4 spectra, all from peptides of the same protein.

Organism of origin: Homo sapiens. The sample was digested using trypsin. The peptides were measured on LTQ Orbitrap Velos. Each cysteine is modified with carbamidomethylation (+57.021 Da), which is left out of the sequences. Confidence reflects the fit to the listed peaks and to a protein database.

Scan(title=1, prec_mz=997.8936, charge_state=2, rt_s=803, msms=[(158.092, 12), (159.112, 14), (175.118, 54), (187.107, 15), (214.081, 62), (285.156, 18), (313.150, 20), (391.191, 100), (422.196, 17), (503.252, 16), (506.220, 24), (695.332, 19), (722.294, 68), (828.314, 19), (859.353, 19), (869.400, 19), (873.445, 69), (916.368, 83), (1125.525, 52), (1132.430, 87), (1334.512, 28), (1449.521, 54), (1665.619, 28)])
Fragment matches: 158.092 (y1-NH3+); 159.112 (int. SV-CO); 175.118 (y1+); 187.107 (int. SV); 214.081 (b3-H2O+); 313.150 (b4-H2O+); 391.191 (y3+); 506.220 (y4+); 722.294 (y6+); 859.353 (y7+); 916.368 (y8+); 1132.430 (y10+); 1334.512 (y12+); 1449.521 (y13+)
Sequence: GSSVSQDSDSEGHSEDSER (almost certain)

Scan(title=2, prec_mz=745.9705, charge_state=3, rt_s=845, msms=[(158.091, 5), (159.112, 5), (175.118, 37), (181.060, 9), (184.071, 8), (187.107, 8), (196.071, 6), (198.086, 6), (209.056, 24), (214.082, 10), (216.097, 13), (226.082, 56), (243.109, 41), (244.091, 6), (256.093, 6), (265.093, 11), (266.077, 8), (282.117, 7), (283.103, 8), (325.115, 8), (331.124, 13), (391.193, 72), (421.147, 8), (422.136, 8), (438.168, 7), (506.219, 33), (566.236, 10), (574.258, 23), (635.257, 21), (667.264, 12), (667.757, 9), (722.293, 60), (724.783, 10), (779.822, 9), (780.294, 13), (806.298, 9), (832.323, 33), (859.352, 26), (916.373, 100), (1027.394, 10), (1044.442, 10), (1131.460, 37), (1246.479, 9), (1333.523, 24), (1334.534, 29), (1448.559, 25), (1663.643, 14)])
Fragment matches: 158.091 (y1-NH3+); 159.112 (int. SV-CO); 175.118 (y1+); 187.107 (int. SV); 198.086 (int. SQ-H2O); 216.097 (int. SQ); 226.082 (b2-NH3+); 243.109 (b2+); 244.091 (int. QD); 282.117 (b3-H2O+); 283.103 (b3-NH3+); 331.124 (int. SQD); 391.193 (y3+); 506.219 (y4+); 566.236 (y10++); 635.257 (y5+); 667.264 (y12++); 722.293 (y6+); 724.783 (y13++); 780.294 (y14-NH3++); 832.323 (y15++); 859.352 (y7+); 916.373 (y8+); 1027.394 (y9-NH3+); 1044.442 (y9+); 1131.460 (y10+); 1246.479 (y11+); 1333.523 (y12+); 1334.534 (y12+ iso1); 1448.559 (y13+); 1663.643 (y15+)
Sequence: NQGSSVSQDSDSQGHSEDSER (almost certain)

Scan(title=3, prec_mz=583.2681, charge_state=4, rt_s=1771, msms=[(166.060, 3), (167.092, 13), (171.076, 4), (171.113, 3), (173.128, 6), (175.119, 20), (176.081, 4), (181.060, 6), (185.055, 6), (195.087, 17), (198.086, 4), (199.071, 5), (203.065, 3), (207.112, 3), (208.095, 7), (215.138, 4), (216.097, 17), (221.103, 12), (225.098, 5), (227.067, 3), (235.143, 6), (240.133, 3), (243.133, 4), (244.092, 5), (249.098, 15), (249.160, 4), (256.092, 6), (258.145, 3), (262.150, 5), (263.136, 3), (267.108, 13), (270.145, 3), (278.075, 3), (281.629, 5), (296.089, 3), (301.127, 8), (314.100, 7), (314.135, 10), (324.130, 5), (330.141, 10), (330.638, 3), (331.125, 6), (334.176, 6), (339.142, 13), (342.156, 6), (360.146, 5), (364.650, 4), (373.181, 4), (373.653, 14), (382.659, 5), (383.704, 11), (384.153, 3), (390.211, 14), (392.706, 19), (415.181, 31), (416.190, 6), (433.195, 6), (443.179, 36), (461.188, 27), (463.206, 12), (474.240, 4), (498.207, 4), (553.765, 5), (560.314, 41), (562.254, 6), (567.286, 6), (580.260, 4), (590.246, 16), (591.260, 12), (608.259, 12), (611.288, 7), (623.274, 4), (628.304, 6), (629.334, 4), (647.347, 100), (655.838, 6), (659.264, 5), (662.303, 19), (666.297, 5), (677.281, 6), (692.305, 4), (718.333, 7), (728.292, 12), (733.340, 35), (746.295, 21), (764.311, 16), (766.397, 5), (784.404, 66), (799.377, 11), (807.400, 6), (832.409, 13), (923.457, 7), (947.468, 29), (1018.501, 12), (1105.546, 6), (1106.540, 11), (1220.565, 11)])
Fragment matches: 167.092 (int. HG-CO); 171.113 (int. GI); 175.119 (y1+); 185.055 (int. DS-H2O); 195.087 (int. HG); 198.086 (int. SQ-H2O); 203.065 (int. DS); 216.097 (int. SQ); 225.098 (int. HS); 240.133 (int. SGI-H2O); 244.092 (int. QD); 249.098 (b2-H2O+); 258.145 (int. SGI); 262.150 (y2+); 267.108 (b2+); 301.127 (int. YH); 324.130 (b3+); 331.125 (int. SQD); 339.142 (b6-H2O++); 342.156 (int. GHF); 373.181 (y3-NH3+); 382.659 (b7-H2O++); 383.704 (y7-H2O++); 390.211 (y3+); 392.706 (y7++); 433.195 (a4+); 443.179 (b4-H2O+); 461.188 (b4+); 474.240 (y8++); 560.314 (y5+); 580.260 (a5+); 590.246 (b5-H2O+); 608.259 (b5+); 629.334 (y6-H2O+); 647.347 (y6+); 666.297 (y12-NH3++); 677.281 (b6-H2O+); 692.305 (b13++); 718.333 (y13++); 764.311 (b7-H2O+); 766.397 (y7-H2O+); 784.404 (y7+); 947.468 (y8+); 1018.501 (y9+); 1105.546 (y10+); 1220.565 (y11+)
Sequence: EHGHFSSLSQDSAYHSGIQSR (almost certain)

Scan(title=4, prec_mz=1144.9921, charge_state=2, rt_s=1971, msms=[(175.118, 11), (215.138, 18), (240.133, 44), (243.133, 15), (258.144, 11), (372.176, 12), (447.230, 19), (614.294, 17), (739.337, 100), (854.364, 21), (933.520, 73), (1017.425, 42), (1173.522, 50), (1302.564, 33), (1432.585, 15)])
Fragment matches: 175.118 (y1+); 215.138 (a2+); 240.133 (int. EK-H2O); 243.133 (b2+); 258.144 (int. EK); 372.176 (b3+); 447.230 (y4+); 739.337 (y6+); 854.364 (y7+); 1017.425 (y8+); 1173.522 (y10+); 1302.564 (y11+)
Sequence: LEEKEDNEEGVYDYENTGR (almost certain)

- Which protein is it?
  Filaggrin (FLG, P20930).